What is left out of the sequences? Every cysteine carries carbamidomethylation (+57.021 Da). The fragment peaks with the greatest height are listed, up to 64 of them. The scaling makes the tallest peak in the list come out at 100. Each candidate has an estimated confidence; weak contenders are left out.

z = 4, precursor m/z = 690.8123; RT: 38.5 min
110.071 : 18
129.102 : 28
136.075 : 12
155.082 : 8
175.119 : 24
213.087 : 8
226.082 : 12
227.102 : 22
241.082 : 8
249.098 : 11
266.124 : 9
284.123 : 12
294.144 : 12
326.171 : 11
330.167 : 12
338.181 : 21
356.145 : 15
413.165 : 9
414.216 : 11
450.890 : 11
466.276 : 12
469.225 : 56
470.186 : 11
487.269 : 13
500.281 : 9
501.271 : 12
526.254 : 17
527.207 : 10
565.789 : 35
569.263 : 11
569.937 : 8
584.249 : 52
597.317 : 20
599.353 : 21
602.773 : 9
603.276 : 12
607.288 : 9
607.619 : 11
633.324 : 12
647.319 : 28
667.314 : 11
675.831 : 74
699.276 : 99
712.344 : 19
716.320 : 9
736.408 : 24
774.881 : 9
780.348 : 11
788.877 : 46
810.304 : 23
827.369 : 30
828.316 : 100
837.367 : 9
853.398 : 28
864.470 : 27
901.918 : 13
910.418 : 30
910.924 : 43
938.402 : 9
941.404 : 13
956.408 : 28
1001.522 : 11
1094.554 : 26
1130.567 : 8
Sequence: RETIVHQHEYGPEENLEDDMYR, 0.99
Formula: C117H174N34O42S
Precursor mass error: -1.6 ppm
Matched intensity: 72%
Protein's organism: Homo sapiens
Neutral mass: 2759.220 Da
What each peak is:
- 110.071: immonium H
- 136.075: immonium Y
- 155.082: internal GP
- 175.119: y1
- 227.102: internal PE
- 266.124: internal HQ
- 284.123: internal GPE
- 338.181: y2
- 356.145: internal PEE
- 413.165: internal GPEE
- 450.890: b11^3
- 469.225: y3
- 470.186: internal PEEN
- 500.281: b4
- 501.271: b8^2
- 526.254: b13^3
- 565.789: b9^2
- 569.263: b14^3
- 584.249: y4
- 599.353: b5
- 607.288: b15^3
- 607.619: b15^3 iso1
- 647.319: b10^2
- 667.314: b11-NH3^2
- 675.831: b11^2
- 699.276: y5
- 736.408: b6
- 788.877: b13^2
- 810.304: y6-H2O
- 828.316: y6
- 853.398: b14^2
- 864.470: b7
- 910.418: b15^2
- 910.924: b15^2 iso1
- 941.404: y7
- 1001.522: b8
- 1130.567: b9

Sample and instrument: Taxonomy: Homo sapiens. Protease for the digest: trypsin. Fragmentation by HCD.